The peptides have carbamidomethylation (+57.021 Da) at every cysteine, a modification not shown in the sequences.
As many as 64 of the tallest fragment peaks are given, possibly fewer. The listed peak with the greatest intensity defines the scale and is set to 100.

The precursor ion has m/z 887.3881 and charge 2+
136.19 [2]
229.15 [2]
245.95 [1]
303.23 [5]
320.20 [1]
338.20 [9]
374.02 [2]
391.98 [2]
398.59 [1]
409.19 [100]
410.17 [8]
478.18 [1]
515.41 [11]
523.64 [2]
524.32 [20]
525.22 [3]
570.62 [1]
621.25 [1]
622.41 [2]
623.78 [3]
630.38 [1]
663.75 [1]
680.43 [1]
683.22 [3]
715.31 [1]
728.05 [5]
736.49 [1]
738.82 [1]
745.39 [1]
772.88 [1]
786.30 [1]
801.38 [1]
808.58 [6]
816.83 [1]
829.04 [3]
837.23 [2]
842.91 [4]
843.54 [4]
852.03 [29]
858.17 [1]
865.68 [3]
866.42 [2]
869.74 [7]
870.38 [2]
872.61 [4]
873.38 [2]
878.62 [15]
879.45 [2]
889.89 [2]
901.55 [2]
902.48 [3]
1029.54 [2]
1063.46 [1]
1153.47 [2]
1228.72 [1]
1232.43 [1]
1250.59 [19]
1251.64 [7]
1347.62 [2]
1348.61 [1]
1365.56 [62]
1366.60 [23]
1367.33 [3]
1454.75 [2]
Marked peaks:
  229.15 y2-NH3
  303.23 b4
  409.19 y3
  410.17 y3 iso1
  515.41 y8^2+
  524.32 y4
  525.22 y4 iso1
  745.39 b8
  808.58 y14^2+
  852.03 y15^2+
  878.62 prec-H2O^2+
  1029.54 y8
  1250.59 b12
  1251.64 b12 iso1
  1365.56 b13
  1366.60 b13 iso1
Best candidate: ASGSPETDRAYDDYRA (confidence 0.99)
Modifications: none
Precursor error: +0.8 ppm
Matched intensity: 75%
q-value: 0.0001
Organism: Methylorubrum extorquens
Measured neutral mass: 1772.762 Da
Stretches of unproven order: G3-S4, P5-D8, R9-D12, Y14-A16

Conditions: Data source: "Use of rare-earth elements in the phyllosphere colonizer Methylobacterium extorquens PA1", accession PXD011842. The sample material stems from Methylorubrum extorquens PA1. The sample: strain: PA1; material: bacterial cells; setting: in planta (Arabidopsis thaliana phyllosphere). Proteolysis: trypsin. Spectra were acquired by HCD fragmentation; the instrument was Orbitrap Fusion. Fragment tolerance: 0.5 m/z.